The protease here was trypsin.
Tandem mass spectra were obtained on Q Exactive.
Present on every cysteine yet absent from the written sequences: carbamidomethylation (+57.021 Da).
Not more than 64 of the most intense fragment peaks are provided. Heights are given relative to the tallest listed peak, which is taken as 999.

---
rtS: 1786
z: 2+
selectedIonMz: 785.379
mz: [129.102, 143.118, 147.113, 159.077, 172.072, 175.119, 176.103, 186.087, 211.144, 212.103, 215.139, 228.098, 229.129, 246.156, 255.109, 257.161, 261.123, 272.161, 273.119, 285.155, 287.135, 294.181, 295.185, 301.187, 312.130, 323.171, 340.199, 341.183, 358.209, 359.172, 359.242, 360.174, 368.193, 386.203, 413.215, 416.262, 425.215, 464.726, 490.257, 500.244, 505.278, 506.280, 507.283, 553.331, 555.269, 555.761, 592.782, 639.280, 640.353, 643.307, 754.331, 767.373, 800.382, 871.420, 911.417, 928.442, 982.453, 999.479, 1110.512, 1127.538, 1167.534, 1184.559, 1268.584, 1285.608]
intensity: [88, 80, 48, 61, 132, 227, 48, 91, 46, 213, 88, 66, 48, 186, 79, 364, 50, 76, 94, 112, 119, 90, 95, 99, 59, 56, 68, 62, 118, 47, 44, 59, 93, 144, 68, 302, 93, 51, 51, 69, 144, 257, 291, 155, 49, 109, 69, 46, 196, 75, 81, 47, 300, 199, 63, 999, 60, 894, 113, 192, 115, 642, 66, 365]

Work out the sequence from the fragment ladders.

At charge 2+, a precursor m/z of 785.379 gives a neutral mass of 1568.743 Da.

y ions: C-terminus first, starting mass water plus a proton (19.018):
y1 175.119: +156.101 = R
y2 246.156: +71.037 = A
y3 359.242: +113.086 = L/I
y4 416.262: +57.020 = G
y6 640.353: +224.091 = a gap (could be H + S, in either order)
y7 800.382: +160.029 = C(+57.02)
y8 871.420: +71.038 = A
y9 928.442: +57.022 = G
y10 999.479: +71.037 = A
y11 1127.538: +128.059 = Q
y12 1184.559: +57.021 = G
y13 1285.608: +101.049 = T
Spacing between the final y ion and MH+: 284.14 = a gap (could be F + H, or Q + R, in either order)

b ladder, read from the N-terminal end, beginning with a proton (1.007):
b? 172.072: +171.065 = a gap (could be G + N, in either order)
b? 285.155: +113.083 = L/I
b? 386.203: +101.048 = T

Reading, N- to C-terminus: {171.065}LTGQAGAC{224.091}GLAR (unresolved stretches are given as masses). L is written for L/I.

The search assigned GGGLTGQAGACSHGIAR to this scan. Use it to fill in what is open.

GGG accounts for the 171.065 gap (calc. 171.064).
SH accounts for the 224.091 gap (calc. 224.091).
Its calculated mass is 1568.748 Da, and the precursor gives 1568.743.

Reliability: secure
Ions assigned: [(159.077, "int(TG)"), (172.072, "b3"), (175.119, "y1"), (186.087, "int(GQ)"), (215.139, "int(LT)"), (229.129, "y2-NH3"), (246.156, "y2"), (257.161, "a4"), (272.161, "int(GLT)"), (285.155, "b4"), (287.135, "int(TGQ)"), (358.209, "a5"), (359.242, "y3"), (368.193, "b5-H2O"), (386.203, "b5"), (416.262, "y4"), (425.215, "b6-H2O"), (464.726, "y9^2"), (500.244, "y10^2"), (555.269, "y11-H2O^2"), (555.761, "y11-NH3^2"), (592.782, "y12^2"), (640.353, "y6"), (643.307, "y13^2"), (800.382, "y7"), (871.420, "y8"), (911.417, "y9-NH3"), (928.442, "y9"), (982.453, "y10-NH3"), (999.479, "y10"), (1110.512, "y11-NH3"), (1127.538, "y11"), (1167.534, "y12-NH3"), (1184.559, "y12"), (1268.584, "y13-NH3"), (1285.608, "y13")]